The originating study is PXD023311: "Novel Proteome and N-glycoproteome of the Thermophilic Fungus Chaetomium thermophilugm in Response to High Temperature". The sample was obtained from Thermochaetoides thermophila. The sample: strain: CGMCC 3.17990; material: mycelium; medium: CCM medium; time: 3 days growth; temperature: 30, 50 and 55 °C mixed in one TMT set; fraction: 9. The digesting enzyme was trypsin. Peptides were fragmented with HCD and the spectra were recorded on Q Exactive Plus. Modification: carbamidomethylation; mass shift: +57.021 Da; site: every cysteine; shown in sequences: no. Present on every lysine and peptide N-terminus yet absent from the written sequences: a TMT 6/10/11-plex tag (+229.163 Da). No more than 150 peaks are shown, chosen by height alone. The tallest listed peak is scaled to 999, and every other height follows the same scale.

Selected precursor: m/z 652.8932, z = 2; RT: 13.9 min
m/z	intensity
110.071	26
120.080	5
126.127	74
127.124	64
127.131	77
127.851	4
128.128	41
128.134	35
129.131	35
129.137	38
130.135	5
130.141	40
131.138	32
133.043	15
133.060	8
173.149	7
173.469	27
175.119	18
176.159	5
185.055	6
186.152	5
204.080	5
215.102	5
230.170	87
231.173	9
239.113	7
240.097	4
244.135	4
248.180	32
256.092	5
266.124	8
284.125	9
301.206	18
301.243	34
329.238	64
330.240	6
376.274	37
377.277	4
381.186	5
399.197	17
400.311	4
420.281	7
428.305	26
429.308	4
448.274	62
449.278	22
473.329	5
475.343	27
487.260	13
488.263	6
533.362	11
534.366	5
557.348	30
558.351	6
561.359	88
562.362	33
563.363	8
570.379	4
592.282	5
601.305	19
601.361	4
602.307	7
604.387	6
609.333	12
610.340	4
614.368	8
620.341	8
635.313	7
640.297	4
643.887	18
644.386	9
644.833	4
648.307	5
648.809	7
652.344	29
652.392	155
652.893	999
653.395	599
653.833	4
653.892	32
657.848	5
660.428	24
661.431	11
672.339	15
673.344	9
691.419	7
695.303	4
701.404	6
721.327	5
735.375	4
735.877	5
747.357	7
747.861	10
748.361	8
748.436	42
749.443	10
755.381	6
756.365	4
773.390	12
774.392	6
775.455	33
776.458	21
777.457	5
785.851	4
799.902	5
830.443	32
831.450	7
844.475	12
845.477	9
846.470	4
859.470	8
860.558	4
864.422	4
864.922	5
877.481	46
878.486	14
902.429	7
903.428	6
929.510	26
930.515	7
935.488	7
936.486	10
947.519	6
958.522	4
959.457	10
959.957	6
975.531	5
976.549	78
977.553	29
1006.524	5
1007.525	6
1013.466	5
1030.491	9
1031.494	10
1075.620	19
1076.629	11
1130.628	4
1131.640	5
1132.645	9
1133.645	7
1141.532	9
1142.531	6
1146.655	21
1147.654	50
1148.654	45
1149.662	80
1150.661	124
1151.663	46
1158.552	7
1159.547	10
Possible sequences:
  VVEGSEVK: 0.99
Formula: C52[13C]8H103N11[15N]2O18; Theoretical neutral mass: 1303.7753 Da; Cleavages seen: 7 of 7; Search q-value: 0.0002; From protein: Uncharacterized protein (CTHT_0064970, G0SG43); Position in protein: 315-322; Organism: Chaetomium thermophilum; Order taken from the database: none
Peak assignments:
y1: 376.274
y2: 475.343
y3: 604.387
y4: 691.419
y5: 748.436
y6: 877.481
y7: 976.549
b1: 329.238
b2: 428.305
b3: 557.348
b4: 614.368
b5: 701.404
b6: 830.443
b7: 929.510
y6-H2O: 859.470
a1: 301.243
a2: 400.311
precursor-H2O++: 643.887
precursor++: 652.893
tag ion: 230.170
reporter ion: 126.127
reporter ion: 127.124
reporter ion: 127.131
reporter ion: 128.128
reporter ion: 128.134
reporter ion: 129.131
reporter ion: 129.137
reporter ion: 130.135
reporter ion: 130.141
reporter ion: 131.138
tag ion isotope: 231.173
b1 isotope: 330.240
y1 isotope: 377.277
b2 isotope: 429.308
b3 isotope: 558.351
precursor-H2O++ isotope: 644.386
precursor++ isotope: 653.395
precursor++ 2nd isotope: 653.892
y5 isotope: 749.443
b6 isotope: 831.450
y6 isotope: 878.486
b7 isotope: 930.515
y7 isotope: 977.553